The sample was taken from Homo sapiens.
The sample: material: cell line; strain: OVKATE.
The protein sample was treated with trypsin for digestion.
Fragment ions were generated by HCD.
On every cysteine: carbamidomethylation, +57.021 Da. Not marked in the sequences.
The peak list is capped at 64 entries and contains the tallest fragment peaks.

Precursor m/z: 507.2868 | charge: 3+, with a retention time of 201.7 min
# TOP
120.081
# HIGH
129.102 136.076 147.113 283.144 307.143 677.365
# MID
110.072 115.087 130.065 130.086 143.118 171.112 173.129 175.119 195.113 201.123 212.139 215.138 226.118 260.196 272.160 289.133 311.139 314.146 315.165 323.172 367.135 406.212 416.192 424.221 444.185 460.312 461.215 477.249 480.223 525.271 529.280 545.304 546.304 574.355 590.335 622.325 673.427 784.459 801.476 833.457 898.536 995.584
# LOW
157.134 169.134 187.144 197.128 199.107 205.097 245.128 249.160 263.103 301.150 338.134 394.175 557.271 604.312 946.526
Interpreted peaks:
147.113 → y1
260.196 → y2
187.144 → y3++
460.312 → y4
574.355 → y5
673.427 → y6
801.476 → y7
898.536 → y8
995.584 → y9
311.139 → b2
424.221 → b3
525.271 → b4
622.325 → b5
129.102 → y1-H2O
130.086 → y1-NH3
784.459 → y7-NH3
406.212 → b3-H2O
604.312 → b5-H2O
283.144 → a2
171.112 → internal TP-CO
173.129 → internal SI-CO
195.113 → internal PP
197.128 → internal LT-H2O
199.107 → internal TP
201.123 → internal SI
215.138 → internal LT
226.118 → internal PQ
301.150 → internal VNS
315.165 → internal NSI
323.172 → internal PPQ
120.081 → imm(F)
136.076 → imm(Y)
Best candidate: FYLTPPQVNSILK
Match probability: 90%
PTMs: none; Calculated mass: 1518.8446 Da